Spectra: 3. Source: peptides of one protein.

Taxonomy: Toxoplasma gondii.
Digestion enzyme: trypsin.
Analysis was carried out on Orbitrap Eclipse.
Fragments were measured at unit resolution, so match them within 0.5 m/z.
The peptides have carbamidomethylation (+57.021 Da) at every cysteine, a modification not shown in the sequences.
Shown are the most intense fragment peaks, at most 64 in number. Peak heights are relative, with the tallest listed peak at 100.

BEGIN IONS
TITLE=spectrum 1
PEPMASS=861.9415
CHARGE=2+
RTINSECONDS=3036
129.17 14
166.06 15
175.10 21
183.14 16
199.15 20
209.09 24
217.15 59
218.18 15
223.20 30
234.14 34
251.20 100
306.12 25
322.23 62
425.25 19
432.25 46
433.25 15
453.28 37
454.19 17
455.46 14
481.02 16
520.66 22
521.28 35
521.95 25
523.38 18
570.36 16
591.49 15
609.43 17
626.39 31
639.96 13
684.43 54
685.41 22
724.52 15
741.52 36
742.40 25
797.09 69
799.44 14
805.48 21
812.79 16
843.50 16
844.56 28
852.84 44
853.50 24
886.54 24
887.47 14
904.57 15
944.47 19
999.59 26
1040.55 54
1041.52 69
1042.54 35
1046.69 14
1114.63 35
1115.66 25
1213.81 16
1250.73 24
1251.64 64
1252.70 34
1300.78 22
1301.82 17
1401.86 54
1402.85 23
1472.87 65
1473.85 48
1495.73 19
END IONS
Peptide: LHATSVDLSDNPLGQR
How sure: 99%
Could also be: n/a
Peak identities:
175.10 → y1
570.36 → y5
684.43 → y6
799.44 → y7
886.54 → y8
999.59 → y9
1114.63 → y10
1213.81 → y11
1300.78 → y12
1401.86 → y13
1472.87 → y14
805.48 → y15++
251.20 → b2
322.23 → b3
609.43 → b6
724.52 → b7
1250.73 → b12
591.49 → b6-H2O
223.20 → a2
852.84 → precursor-H2O++
685.41 → y6 13C
887.47 → y8 13C
1115.66 → y10 13C
1301.82 → y12 13C
1402.85 → y13 13C
1473.85 → y14 13C

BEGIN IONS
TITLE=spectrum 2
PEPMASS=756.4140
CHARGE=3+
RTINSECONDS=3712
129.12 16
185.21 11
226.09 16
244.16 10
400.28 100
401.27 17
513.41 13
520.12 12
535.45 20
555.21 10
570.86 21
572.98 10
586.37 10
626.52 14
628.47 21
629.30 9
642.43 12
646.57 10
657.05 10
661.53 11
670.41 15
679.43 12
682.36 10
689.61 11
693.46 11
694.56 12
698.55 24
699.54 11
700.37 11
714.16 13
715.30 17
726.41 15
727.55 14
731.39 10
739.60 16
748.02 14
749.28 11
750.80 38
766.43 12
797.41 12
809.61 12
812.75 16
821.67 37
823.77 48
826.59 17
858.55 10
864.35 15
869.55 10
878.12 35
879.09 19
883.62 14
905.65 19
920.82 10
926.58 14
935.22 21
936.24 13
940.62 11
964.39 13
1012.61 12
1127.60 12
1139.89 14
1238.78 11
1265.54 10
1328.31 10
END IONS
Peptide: LRDISLKNEADEEQLIPGVK
How sure: 99%
Could also be: n/a
Peak identities:
400.28 → y4
513.41 → y5
626.52 → y6
883.62 → y8
1012.61 → y9
1127.60 → y10
698.55 → b6
826.59 → b7
940.62 → b8
535.45 → b9++
570.86 → b10++
821.67 → b14++
878.12 → b15++
129.12 → y1-H2O
809.61 → b7-NH3
628.47 → b11++ or y17+++
750.80 → precursor-H2O+++
401.27 → y4 13C
699.54 → b6 13C

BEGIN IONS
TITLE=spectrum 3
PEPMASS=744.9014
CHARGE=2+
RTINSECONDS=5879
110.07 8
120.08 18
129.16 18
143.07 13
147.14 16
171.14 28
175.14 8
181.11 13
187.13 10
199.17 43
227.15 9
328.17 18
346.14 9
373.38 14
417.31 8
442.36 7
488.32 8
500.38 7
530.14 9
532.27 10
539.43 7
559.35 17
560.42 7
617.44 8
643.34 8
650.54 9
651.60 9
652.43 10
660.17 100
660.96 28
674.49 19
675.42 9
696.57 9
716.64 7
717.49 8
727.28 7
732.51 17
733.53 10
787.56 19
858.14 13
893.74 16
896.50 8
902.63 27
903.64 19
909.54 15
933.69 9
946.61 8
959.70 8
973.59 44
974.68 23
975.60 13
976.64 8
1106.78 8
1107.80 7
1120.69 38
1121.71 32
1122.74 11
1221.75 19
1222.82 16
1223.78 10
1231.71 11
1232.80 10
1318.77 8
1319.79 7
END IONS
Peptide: GLPTFADLDADLLK
How sure: 99%
Could also be: n/a
Peak identities:
147.14 → y1
373.38 → y3
488.32 → y4
559.35 → y5
674.49 → y6
787.56 → y7
902.63 → y8
973.59 → y9
1120.69 → y10
1221.75 → y11
1318.77 → y12
660.17 → y12++
716.64 → y13++
171.14 → b2
129.16 → y1-H2O
143.07 → a2
120.08 → imm(F)
560.42 → y5 13C
675.42 → y6 13C
903.64 → y8 13C
974.68 → y9 13C
1121.71 → y10 13C
1222.82 → y11 13C
1319.79 → y12 13C

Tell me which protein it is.
Uncharacterized protein (TGME49_284620, S8FB83).